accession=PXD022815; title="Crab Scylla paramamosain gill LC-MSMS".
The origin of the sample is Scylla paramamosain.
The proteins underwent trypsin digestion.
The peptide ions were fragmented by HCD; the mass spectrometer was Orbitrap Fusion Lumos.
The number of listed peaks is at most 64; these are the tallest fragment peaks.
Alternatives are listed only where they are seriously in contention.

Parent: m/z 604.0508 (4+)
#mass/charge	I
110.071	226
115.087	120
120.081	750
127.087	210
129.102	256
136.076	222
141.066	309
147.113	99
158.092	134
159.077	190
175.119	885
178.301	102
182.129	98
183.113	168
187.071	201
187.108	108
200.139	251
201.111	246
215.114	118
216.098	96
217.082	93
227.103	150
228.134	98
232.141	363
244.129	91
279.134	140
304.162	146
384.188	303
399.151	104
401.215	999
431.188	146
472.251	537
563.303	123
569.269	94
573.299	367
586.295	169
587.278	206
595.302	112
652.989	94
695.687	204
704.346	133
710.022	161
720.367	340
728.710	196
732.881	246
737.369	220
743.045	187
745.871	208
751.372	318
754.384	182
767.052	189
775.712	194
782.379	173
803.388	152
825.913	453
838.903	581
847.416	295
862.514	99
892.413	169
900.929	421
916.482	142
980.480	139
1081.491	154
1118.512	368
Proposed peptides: {"ADVK[Carbamyl]RPSDNLRPEGDFTAPER": "60%", "[Carbamyl]-ADVKRPSDNLRPEGDFTAPER": "15%"}
These differ only in where the modification sits.
Observed mass: 2412.174 Da
Annotated peaks (top candidate): 175.119 [y1 +R] | 304.162 [y2 +E] | 401.215 [y3 +P] | 201.111 [y3²⁺] | 472.251 [y4 +A] | 573.299 [y5 +T] | 720.367 [y6 +F] | 892.413 [y8 +GD] | 1118.512 [y10 +PE] | 751.372 [y13²⁺ +NLR] | 900.929 [y16²⁺ +PSD] | 652.989 [y17³⁺ +R] | 710.022 [y18³⁺ +K[Carbamyl]] | 743.045 [y19³⁺ +V] | 586.295 [y20⁴⁺ +D] | 187.071 [b2 +AD] | 847.416 [b15²⁺] | 158.092 [y1-NH3] | 384.188 [y3-NH3] | 838.903 [b15-NH3²⁺] | 159.077 [a2] | 200.139 [internal NL-CO] | 227.103 [internal PE] | 228.134 [internal NL] | 399.151 [internal PEGD] | 120.081 [immonium F]